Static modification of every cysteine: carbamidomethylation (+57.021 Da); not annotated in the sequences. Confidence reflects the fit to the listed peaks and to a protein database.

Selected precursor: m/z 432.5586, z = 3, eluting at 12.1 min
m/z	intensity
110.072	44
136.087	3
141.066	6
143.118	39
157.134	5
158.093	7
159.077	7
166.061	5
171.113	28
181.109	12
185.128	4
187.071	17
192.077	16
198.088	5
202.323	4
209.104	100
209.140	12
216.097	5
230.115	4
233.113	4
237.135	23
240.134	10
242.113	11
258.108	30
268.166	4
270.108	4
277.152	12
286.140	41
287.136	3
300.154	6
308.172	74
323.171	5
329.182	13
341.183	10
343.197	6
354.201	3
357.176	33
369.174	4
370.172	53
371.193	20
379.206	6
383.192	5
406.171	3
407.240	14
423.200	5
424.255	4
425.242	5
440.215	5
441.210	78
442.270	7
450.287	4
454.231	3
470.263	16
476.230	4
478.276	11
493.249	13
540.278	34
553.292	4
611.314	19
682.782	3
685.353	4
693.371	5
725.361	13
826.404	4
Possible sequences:
* VADALTNAVAHVD	99%
Mods: none
Elemental formula: C55H90N16O20
Precursor mass error: +1.7 ppm
Share of listed intensity explained: 81%
Protein match: Hemoglobin subunit alpha (HBA1, P69905)
Location: 63-75
Organism: Homo sapiens
Precursor neutral mass: 1294.654 Da
Order not shown by the fragments: V1-A2, V12-D13
Fragment assignments: int AH at 209.104, y4 at 441.210, int VAH at 308.172, y3 at 370.172, H immonium at 110.072, b3 at 286.140, a2 at 143.118, y5 at 540.278, b4 at 357.176, int ADA at 258.108, b2 at 171.113, int HV at 237.135, int ADAL at 371.193, y6 at 611.314, int AD at 187.071, b5 at 470.263, int VAHV at 407.240, a4 at 329.182, y7 at 725.361, int AH-CO at 181.109, int HV-CO at 209.140, int AD-CO at 159.077, a5 at 442.270, int AVAH at 379.206, int DAL at 300.154, int TN at 216.097, int AL-CO at 157.134, int TN-H2O at 198.088, y4-H2O at 423.200, int AL at 185.128, b6-H2O at 553.292, y2 at 233.113, y8 at 826.404, b7 at 685.353, int TNA at 287.136

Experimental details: This one is from Homo sapiens. Fragmentation = HCD.